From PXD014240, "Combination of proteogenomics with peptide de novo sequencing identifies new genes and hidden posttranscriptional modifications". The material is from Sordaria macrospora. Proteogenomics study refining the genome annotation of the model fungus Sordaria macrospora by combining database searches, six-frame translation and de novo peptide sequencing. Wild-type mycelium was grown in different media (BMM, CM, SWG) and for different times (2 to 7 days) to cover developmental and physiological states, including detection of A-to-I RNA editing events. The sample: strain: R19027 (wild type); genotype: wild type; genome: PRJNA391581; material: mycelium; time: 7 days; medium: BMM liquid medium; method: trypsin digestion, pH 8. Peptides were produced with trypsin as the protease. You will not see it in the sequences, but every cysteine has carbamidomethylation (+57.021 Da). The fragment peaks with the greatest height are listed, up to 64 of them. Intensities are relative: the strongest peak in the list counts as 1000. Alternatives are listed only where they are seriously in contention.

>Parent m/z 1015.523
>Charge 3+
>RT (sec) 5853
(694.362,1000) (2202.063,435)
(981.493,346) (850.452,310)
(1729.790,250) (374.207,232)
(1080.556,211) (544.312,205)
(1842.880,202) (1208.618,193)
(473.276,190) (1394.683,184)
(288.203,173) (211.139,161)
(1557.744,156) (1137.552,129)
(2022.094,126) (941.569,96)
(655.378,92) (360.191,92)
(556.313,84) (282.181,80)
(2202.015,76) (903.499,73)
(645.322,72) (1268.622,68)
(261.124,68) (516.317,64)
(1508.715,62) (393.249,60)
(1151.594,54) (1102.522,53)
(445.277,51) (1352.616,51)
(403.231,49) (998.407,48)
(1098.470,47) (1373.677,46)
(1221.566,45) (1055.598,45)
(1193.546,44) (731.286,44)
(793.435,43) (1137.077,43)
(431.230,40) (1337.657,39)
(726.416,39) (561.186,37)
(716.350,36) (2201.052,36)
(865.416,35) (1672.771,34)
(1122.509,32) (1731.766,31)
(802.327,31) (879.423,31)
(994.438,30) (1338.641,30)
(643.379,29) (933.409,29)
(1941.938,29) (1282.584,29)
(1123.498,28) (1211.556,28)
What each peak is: 261.124 internal PY, 282.181 b_3-H2O, 288.203 y_2, 360.191 internal PYV, 374.207 internal PIY, 403.231 y_3, 431.230 internal YVAP, 473.276 internal PIYV, 544.312 internal PIYVA, 645.322 internal PYVLGD, 655.378 b_6-H2O, 694.362 y_6, 793.435 y_7, 850.452 y_8, 981.493 y_9, 1080.556 y_10, 1151.594 y_11, 1208.618 y_12, 1337.657 y_13, 1394.683 y_14, 1557.744 y_15, 1672.771 y_16, 1729.790 y_17, 1842.880 y_18, 1941.938 y_19, 2202.063 y_21
Peptide: VSLPIYVAPYVLGDYGEGAVMGVPGHDLR (0.99)
PTMs: none | Molecular formula: C140H214N34O40S | Share of listed intensity explained: 70% | Backbone bonds with an ion: 17 of 28 | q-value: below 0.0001 | Protein match: leucine--tRNA ligase (SMACR_02658, A0A8S9A836) | Protein positions: 383-411 | Organism: Sordaria macrospora | Observed mass: 3043.547 Da | Order not fixed by the main ion series: V1-A8, P9-Y10, P24-H26, L28-R29